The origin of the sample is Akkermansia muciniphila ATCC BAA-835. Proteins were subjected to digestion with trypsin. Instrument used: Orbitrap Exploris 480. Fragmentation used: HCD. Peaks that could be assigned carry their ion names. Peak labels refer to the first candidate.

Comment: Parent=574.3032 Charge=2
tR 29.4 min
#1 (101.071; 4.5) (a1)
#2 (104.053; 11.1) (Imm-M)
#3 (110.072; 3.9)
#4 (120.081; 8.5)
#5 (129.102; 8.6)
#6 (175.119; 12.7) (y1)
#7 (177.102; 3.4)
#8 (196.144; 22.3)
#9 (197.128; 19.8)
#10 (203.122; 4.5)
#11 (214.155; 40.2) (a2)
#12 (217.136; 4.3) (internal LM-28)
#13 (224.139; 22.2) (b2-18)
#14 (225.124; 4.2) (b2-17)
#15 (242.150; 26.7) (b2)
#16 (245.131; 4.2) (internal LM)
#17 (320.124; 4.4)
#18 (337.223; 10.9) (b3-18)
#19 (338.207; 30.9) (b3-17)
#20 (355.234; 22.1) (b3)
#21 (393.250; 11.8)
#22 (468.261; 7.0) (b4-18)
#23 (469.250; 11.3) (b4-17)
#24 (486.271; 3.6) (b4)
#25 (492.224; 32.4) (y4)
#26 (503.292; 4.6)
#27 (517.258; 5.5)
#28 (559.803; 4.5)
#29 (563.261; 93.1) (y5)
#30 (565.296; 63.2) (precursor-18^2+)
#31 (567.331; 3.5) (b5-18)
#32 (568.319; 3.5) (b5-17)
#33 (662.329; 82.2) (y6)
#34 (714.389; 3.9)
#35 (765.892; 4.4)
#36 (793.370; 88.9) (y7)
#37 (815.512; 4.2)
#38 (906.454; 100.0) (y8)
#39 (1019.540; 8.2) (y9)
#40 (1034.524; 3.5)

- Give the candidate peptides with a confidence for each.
  QLLMVAGMER
Confidence: near certain, 99%

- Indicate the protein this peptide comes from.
  Aspartate--tRNA(Asp/Asn) ligase (aspS, B2UKU7), residues 208 to 217.